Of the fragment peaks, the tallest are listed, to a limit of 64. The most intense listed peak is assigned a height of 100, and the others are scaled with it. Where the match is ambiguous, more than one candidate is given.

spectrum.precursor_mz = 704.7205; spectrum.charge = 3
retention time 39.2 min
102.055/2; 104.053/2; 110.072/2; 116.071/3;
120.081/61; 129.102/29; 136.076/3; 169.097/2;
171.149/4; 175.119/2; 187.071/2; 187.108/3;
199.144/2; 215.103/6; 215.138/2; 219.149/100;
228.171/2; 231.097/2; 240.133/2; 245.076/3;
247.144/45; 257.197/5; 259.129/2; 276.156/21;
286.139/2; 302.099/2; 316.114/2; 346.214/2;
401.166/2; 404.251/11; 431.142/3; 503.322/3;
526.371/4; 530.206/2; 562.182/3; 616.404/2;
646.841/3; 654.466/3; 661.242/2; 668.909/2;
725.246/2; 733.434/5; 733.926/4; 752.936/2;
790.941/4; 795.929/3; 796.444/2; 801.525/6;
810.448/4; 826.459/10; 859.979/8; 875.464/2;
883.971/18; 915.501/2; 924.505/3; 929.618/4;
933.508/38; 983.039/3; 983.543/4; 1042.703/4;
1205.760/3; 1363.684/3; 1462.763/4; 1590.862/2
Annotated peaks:
- 276.156: y2
- 404.251: y3
- 503.322: y4
- 616.404: y5
- 801.525: y7
- 929.618: y8
- 1042.703: y9
- 1205.760: y10
- 668.909: y11++
- 733.434: y12++
- 790.941: y13++
- 826.459: y14++
- 883.971: y15++
- 933.508: y16++
- 247.144: b2
- 346.214: b3
- 983.039: b17++
- 259.129: y2-NH3
- 875.464: y15-NH3++
- 924.505: y16-H2O++
- 219.149: a2
- 171.149: int VV-CO
- 187.071: int DA
- 187.108: int VD-CO
- 199.144: int VV
- 215.103: int VD
- 228.171: int VK
- 245.076: int DE
- 257.197: int KK
- 286.139: int VDA
- 302.099: int DAD
- 316.114: int ADE
- 401.166: int VDAD
- 431.142: int DADE
- 102.055: imm(E)
- 104.053: imm(M)
- 120.081: imm(F)
- 136.076: imm(Y)
- 983.543: b17++ M+1
Possible sequences:
* FVVDADEMYLKGKLVKKE: 0.99
Mods: none
Calculated mass: 2111.1337 Da
Precursor mass error: +2.8 ppm
Share of listed intensity explained: 81%
Backbone bonds with an ion: 15 of 17
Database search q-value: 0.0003
Residues the ladder does not order: F1-V2, G12-K13

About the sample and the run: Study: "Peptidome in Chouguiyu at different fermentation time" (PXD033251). Organism(s): Siniperca chuatsi. Was there a digestion step? No, the peptides were measured without protease treatment. Peptides were fragmented with HCD and the spectra were recorded on Q Exactive HF.